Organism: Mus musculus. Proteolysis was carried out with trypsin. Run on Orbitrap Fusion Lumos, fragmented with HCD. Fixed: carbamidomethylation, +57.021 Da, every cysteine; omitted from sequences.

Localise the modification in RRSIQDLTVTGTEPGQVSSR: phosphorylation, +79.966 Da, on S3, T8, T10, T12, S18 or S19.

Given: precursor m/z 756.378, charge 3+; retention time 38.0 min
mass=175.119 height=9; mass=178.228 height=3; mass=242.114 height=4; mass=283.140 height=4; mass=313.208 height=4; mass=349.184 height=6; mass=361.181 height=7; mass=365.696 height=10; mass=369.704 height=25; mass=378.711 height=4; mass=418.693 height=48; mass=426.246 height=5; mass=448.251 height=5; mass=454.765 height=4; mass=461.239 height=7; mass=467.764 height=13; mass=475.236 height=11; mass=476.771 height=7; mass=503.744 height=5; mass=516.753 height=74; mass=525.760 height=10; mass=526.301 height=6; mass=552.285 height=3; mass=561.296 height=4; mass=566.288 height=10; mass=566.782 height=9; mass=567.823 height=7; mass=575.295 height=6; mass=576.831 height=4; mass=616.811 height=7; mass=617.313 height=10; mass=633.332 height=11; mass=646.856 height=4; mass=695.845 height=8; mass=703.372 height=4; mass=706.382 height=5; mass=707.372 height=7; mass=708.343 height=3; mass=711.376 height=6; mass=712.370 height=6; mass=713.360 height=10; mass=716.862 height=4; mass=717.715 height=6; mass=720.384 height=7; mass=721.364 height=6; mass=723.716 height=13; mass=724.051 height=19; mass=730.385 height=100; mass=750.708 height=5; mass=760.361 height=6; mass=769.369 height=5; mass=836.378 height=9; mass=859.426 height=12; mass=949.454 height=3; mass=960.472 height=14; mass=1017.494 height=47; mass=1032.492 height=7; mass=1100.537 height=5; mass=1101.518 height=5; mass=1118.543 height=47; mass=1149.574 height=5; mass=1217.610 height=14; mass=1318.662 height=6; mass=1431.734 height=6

A modification at S3 accounts for b6(2+) at 418.693, b7(2+) at 475.236 and b6 at 836.378, whereas one at T8 does not. Placement on S3 fits b6(2+) at 418.693, y11 at 1118.543 and y12 at 1217.610; placement on T10 does not. ion(s): b6(2+) at 418.693, y10 at 1017.494 and y11 at 1118.543 | fits: S3 | does not fit: T12. The site turns out to be S3: RRS(+79.97)IQDLTVTGTEPGQVSSR.

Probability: 99%
Peak identities: {"175.119": "y1", "283.140": "internal PGQ", "313.208": "b2", "349.184": "y3", "361.181": "b5(2+)", "365.696": "y7(2+)", "369.704": "b6-98(2+)", "418.693": "b6(2+)", "426.246": "b7-98(2+)", "448.251": "y4", "475.236": "b7(2+)", "476.771": "b8-98(2+)", "516.753": "b8-18(2+)", "525.760": "b8(2+)", "526.301": "b9-98(2+)", "566.288": "b9-18(2+)", "566.782": "b9-17(2+)", "575.295": "b9(2+)", "576.831": "b10-98(2+)", "616.811": "b10-18(2+)", "617.313": "b10-18(2+) 13C", "633.332": "y6", "695.845": "b12-18(2+)", "707.372": "y14-18(2+)", "712.370": "y7-18", "713.360": "y7-17", "720.384": "b13-98(2+)", "723.716": "precursor-98(3+)", "724.051": "precursor-98(3+) 13C", "730.385": "y7", "750.708": "precursor-17(3+)", "760.361": "b13-18(2+)", "769.369": "b13(2+)", "836.378": "b6", "859.426": "y8", "949.454": "b7", "960.472": "y9", "1017.494": "y10", "1032.492": "b8-18", "1100.537": "y11-18", "1101.518": "y11-17", "1118.543": "y11", "1149.574": "b9", "1217.610": "y12", "1318.662": "y13", "1431.734": "y14"}